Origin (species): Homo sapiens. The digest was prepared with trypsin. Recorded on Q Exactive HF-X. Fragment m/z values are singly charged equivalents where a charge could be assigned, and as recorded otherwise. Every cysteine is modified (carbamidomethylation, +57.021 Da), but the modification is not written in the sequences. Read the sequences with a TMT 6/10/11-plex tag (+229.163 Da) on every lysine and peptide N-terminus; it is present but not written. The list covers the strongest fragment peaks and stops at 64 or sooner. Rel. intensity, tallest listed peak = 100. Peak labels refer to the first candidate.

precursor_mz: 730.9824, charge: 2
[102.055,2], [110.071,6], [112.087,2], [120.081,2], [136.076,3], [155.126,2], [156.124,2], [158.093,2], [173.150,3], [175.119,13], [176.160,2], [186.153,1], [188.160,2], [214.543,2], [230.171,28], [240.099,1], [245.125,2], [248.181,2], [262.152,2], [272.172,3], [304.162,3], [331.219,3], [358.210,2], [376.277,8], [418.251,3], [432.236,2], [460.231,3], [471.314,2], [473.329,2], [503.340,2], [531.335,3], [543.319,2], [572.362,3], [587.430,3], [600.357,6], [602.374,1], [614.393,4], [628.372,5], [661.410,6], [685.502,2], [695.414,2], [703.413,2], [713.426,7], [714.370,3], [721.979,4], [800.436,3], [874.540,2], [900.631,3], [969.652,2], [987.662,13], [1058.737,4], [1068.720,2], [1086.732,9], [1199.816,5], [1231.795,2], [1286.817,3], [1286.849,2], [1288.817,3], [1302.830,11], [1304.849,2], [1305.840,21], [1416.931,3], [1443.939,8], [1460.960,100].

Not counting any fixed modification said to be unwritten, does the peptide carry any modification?
Nope.

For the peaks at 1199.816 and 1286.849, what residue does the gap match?
Between the peaks lies a gap of 87.033, matching serine (S), for which the residue mass is 87.032.

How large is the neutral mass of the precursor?
It is 1459.950 Da, since (m/z − 1.00728) × 2 gives that value.

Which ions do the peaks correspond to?
112.087 -> immonium R-NH3; 158.093 -> y1-NH3; 175.119 -> y1; 230.171 -> tag ion; 245.125 -> y2-NH3; 262.152 -> y2; 358.210 -> y3-NH3; 587.430 -> b1; 721.979 -> prec-H2O²⁺; 874.540 -> y8; 900.631 -> b4; 969.652 -> b5-H2O; 987.662 -> b5; 1058.737 -> a6; 1068.720 -> b6-H2O; 1086.732 -> b6; 1199.816 -> b7; 1286.849 -> b8; 1460.960 -> prec

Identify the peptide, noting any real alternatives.
KVTLSVLSR
Probability: 0.99

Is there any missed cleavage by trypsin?
1, after K1.

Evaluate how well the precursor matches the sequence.
Referenced to the computed m/z of 730.9819, the error is +0.7 ppm.